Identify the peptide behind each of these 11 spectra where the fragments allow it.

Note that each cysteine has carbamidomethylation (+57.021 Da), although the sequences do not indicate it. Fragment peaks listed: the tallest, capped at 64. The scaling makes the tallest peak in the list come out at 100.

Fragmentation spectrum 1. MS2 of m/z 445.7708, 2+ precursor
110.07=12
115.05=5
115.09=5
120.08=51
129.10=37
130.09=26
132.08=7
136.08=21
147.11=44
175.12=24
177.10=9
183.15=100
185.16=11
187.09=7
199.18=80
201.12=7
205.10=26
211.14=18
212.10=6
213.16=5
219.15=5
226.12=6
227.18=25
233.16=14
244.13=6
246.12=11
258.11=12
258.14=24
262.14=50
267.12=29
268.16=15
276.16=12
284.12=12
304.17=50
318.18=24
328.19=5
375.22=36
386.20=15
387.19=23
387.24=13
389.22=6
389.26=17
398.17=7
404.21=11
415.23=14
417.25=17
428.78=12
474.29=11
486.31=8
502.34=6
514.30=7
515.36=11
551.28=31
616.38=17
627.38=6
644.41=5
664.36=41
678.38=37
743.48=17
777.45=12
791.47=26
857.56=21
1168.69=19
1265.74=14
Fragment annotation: 147.11 (y1), 276.16 (y2), 404.21 (y3), 551.28 (y4), 664.36 (y5), 777.45 (y6), 227.18 (b2), 129.10 (y1-H2O), 130.09 (y1-NH3), 258.14 (y2-H2O), 386.20 (y3-H2O), 387.19 (y3-NH3), 199.18 (a2), 389.22 (int(LFQ)), 120.08 (immonium F)
Best match: LLLFQEK
Reliability: firm, 98%
Next best: none
Molecular formula: C43H71N9O11
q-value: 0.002

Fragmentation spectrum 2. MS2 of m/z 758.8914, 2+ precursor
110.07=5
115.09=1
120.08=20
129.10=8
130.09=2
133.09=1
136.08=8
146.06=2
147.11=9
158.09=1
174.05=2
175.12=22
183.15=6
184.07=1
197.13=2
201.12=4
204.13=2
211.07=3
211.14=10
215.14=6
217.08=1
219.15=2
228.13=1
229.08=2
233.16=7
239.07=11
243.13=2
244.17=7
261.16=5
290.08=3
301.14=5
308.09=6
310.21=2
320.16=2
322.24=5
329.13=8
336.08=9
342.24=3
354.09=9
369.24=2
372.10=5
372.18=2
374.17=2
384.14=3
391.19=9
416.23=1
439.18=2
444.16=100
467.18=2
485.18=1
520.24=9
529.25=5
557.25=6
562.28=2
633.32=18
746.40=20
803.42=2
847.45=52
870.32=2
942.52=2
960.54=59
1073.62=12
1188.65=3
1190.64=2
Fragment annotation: none made
Best match: unknown

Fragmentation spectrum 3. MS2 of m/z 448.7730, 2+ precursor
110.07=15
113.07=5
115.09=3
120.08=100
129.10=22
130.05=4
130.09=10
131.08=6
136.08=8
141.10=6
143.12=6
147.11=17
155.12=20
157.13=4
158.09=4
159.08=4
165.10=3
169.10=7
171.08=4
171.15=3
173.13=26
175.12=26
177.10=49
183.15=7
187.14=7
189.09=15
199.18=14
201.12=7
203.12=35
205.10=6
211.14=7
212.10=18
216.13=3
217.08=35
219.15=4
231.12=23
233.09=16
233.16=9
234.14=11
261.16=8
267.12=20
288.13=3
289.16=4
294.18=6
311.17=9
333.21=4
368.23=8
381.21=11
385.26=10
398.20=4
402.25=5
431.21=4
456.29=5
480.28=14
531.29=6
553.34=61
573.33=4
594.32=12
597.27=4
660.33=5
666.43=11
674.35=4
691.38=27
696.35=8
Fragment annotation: 175.12 (y1), 385.26 (y3), 456.29 (y4), 553.34 (y5), 666.43 (y6), 231.12 (b2), 158.09 (y1-NH3), 368.23 (y3-NH3), 203.12 (a2)
Best match: VMLPAPLR
Reliability: good, 85%
Next best: none
Molecular formula: C41H73N11O9S
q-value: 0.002

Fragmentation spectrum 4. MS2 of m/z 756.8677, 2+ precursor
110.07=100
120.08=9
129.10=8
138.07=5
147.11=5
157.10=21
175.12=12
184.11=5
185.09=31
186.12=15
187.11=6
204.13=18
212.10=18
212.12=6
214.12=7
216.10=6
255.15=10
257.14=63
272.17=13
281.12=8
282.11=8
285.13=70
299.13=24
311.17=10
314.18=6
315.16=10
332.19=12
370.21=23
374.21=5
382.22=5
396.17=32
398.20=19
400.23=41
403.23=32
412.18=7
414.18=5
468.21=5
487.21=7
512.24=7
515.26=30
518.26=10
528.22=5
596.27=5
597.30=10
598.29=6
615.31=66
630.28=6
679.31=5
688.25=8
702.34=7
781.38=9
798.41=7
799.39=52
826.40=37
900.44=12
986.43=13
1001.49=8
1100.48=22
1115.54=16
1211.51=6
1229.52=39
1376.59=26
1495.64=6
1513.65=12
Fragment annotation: none made
Best match: unassigned

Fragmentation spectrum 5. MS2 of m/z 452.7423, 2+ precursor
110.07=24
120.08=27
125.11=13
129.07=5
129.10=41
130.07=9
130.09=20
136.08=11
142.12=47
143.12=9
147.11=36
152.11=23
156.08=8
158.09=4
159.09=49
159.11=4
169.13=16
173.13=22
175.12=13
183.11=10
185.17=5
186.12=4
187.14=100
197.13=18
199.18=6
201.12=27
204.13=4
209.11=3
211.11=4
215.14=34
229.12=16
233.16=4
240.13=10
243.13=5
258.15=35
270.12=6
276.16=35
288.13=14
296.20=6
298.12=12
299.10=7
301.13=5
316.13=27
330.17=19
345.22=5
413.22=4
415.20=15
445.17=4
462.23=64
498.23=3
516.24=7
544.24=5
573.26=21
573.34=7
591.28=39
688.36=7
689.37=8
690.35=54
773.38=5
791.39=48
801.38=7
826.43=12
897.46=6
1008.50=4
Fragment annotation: 147.11 (y1), 276.16 (y2), 462.23 (y3), 591.28 (y4), 690.35 (y5), 791.39 (y6), 215.14 (b2), 129.10 (y1-H2O), 130.09 (y1-NH3), 258.15 (y2-H2O), 573.26 (y4-H2O), 773.38 (y6-H2O), 197.13 (b2-H2O), 296.20 (b3-H2O), 187.14 (a2), 173.13 (int(TV-CO)), 183.11 (int(TV-H2O)), 201.12 (int(TV)), 211.11 (int(VE-H2O)), 229.12 (int(VE)), 288.13 (int(EW-CO)), 298.12 (int(EW-H2O)), 316.13 (int(EW)), 330.17 (int(TVE)), 415.20 (int(VEW)), 445.17 (int(EWE)), 516.24 (int(TVEW)), 544.24 (int(VEWE)), 159.09 (immonium W)
Best match: LTVEWEK
Reliability: firm, 98%
Next best: none
Molecular formula: C42H65N9O13
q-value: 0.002

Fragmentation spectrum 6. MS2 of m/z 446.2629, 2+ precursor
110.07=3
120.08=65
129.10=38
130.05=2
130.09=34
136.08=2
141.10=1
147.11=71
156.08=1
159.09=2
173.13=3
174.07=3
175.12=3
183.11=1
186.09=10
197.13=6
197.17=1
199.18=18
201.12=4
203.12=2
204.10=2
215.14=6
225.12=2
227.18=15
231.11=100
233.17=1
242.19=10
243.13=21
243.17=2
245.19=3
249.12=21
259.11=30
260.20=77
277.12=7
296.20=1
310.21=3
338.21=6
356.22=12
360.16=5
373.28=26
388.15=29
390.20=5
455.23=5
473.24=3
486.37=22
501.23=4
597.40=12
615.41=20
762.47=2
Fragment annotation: 147.11 (y1), 260.20 (y2), 373.28 (y3), 486.37 (y4), 615.41 (y5), 762.47 (y6), 277.12 (b2), 129.10 (y1-H2O), 130.09 (y1-NH3), 242.19 (y2-H2O), 243.17 (y2-NH3), 597.40 (y5-H2O), 259.11 (b2-H2O), 388.15 (b3-H2O), 501.23 (b4-H2O), 249.12 (a2), 199.18 (int(LI-CO)), 215.14 (int(EL-CO)), 225.12 (int(EL-H2O)), 227.18 (int(LI)), 243.13 (int(EL)), 338.21 (int(ELI-H2O)), 356.22 (int(ELI)), 390.20 (int(FEL)), 120.08 (immonium F)
Best match: EFELILK
Reliability: good, 85%
Next best: EFEIILK (speculative, 15%)
These differ only by I and L, which have the same mass.
Molecular formula: C43H70N8O12
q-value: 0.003

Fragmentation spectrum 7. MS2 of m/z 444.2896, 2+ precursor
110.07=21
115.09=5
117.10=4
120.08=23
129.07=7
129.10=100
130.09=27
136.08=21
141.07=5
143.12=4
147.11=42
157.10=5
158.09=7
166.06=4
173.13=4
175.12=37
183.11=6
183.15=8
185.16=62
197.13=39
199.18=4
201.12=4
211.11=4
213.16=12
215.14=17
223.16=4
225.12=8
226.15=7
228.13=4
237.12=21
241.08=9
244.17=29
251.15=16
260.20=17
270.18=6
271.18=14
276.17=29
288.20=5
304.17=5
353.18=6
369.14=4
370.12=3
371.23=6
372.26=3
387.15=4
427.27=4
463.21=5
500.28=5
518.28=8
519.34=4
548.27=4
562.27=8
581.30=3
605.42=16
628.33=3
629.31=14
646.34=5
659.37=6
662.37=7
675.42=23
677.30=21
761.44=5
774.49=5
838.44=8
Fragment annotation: 147.11 (y1), 244.17 (y2), 372.26 (y3), 675.42 (y6), 774.49 (y7), 213.16 (b2), 270.18 (b3), 129.10 (y1-H2O), 130.09 (y1-NH3), 226.15 (y2-H2O), 185.16 (a2), 304.17 (int(GVF)), 120.08 (immonium F)
Best match: IVGVFKPK
Reliability: good, 95%
Next best: none
Molecular formula: C44H74N10O9
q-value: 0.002

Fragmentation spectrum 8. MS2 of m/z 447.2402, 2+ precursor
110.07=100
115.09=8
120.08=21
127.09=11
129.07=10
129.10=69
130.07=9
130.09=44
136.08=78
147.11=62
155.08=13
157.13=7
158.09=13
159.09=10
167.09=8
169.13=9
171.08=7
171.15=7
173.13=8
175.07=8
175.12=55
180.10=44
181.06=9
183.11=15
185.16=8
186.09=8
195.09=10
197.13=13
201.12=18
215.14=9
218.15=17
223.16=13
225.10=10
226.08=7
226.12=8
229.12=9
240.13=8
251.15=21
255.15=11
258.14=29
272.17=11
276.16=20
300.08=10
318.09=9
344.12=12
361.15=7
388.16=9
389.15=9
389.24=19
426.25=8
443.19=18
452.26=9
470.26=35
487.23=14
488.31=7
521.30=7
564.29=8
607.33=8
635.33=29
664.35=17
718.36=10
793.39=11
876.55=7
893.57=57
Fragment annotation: 147.11 (y1), 276.16 (y2), 389.24 (y3), 488.31 (y4), 129.10 (y1-H2O), 130.09 (y1-NH3), 258.14 (y2-H2O), 225.10 (b2-H2O), 226.08 (b2-NH3), 388.16 (b3-H2O), 389.15 (b3-NH3), 487.23 (b4-H2O), 136.08 (immonium Y)
Best match: QNYVIEK
Reliability: good, 85%
Next best: none
Molecular formula: C40H64N10O13
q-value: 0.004

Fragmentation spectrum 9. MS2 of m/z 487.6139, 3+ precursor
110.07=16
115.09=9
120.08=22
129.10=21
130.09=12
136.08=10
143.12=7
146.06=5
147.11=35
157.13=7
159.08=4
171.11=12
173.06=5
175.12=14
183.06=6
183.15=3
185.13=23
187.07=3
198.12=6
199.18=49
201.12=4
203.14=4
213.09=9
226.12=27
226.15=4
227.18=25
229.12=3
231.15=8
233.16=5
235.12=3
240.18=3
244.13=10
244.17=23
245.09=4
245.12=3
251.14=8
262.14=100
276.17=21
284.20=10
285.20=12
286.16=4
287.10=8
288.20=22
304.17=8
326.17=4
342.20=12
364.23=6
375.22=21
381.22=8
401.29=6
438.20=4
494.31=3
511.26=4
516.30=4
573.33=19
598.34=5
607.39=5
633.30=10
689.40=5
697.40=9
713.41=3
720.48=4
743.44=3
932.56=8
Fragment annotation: none made
Best match: unknown

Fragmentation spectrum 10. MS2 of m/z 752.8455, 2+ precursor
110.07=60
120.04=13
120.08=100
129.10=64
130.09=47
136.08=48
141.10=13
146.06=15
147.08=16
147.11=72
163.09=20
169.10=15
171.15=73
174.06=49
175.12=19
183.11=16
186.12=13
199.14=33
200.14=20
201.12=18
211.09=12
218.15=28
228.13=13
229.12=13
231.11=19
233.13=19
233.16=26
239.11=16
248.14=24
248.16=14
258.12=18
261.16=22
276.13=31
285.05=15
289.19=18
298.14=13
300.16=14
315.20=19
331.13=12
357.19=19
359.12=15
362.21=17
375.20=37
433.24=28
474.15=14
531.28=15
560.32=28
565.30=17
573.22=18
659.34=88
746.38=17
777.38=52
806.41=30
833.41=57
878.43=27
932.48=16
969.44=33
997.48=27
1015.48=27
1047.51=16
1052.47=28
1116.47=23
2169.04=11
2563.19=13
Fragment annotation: none made
Best match: unidentified

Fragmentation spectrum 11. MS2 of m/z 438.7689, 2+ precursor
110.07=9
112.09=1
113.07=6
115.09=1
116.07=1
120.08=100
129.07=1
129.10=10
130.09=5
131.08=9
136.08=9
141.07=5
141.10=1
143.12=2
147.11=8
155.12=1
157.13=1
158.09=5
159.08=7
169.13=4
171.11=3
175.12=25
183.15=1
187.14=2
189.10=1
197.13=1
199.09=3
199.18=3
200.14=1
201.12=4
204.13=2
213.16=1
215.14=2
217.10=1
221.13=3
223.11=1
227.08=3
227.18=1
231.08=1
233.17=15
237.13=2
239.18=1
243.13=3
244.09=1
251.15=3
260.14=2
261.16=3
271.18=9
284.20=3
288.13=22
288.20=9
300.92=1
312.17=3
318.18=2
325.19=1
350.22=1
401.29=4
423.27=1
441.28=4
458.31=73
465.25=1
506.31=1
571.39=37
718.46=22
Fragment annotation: 175.12 (y1), 288.20 (y2), 401.29 (y3), 458.31 (y4), 571.39 (y5), 718.46 (y6), 159.08 (b2), 158.09 (y1-NH3), 271.18 (y2-NH3), 441.28 (y4-NH3), 141.07 (b2-H2O), 288.13 (b3-H2O), 131.08 (a2), 143.12 (int(LG-CO)), 171.11 (int(LG)), 199.18 (int(LL-CO)), 227.18 (int(LL)), 233.17 (int(FL-CO)), 261.16 (int(FL)), 284.20 (int(LGL)), 318.18 (int(FLG)), 112.09 (immonium R-NH3), 120.08 (immonium F)
Best match: GTFLGLLR
Reliability: speculative, 30%
Next best: GTFLGLIR (speculative, 30%); GTFIGLIR (speculative, 30%)
These differ only by I and L, which have the same mass.

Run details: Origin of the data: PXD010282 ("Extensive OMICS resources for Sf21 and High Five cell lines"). Species listed for the study: Spodoptera frugiperda and Trichoplusia ni. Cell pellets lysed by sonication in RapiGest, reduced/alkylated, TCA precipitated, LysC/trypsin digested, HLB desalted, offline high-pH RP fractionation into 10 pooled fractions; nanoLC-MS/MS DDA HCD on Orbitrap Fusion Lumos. Proteolysis: trypsin. Where isotope peaks gave a fragment's charge, it was converted to its singly charged m/z.